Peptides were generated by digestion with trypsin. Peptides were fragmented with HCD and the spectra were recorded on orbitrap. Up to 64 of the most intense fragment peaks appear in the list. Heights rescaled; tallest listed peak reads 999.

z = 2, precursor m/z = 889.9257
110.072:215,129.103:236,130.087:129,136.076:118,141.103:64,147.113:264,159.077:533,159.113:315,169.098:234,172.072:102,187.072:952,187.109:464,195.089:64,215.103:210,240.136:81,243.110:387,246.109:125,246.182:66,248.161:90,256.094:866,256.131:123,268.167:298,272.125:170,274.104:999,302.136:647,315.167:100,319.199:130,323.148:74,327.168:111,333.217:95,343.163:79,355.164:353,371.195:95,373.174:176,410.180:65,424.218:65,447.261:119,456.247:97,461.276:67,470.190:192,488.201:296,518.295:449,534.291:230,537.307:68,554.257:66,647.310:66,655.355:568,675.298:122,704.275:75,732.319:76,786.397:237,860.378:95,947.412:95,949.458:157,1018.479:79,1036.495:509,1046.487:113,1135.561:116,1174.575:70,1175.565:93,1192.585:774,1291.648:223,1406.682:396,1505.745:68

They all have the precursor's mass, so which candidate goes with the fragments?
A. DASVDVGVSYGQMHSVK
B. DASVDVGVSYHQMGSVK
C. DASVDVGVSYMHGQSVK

DASVDVGVSYMHGQSVK, option C.

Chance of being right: 99%
Fragment ions: 274.104 [b3], 187.072 [b2], 256.094 [b3-H2O], 1192.585 [y11], 302.136 [int(SVD)], 655.355 [y6], 159.077 [a2], 1036.495 [y9], 187.109 [int(SV)], 518.295 [y5], 1406.682 [y13], 355.164 [b4-H2O], 159.113 [int(SV-CO)], 488.201 [b5], 147.113 [y1], 786.397 [y7], 129.103 [y1-H2O], 169.098 [int(SV-H2O)], 1291.648 [y12], 110.072 [H immonium], 215.103 [int(VD)], 470.190 [b5-H2O], 373.174 [b4], 272.125 [int(DVG)], 949.458 [y8], 130.087 [y1-NH3], 246.109 [a3], 136.076 [Y immonium], 1135.561 [y10], 315.167 [int(QSV)], 333.217 [y3], 371.195 [int(VDVG)], 1175.565 [y11-NH3], 1018.479 [y9-H2O], 323.148 [int(HGQ)], 1174.575 [y11-H2O], 1505.745 [y14], 461.276 [y4], 246.182 [y2], 410.180 [int(HGQS)], 195.089 [int(HG)]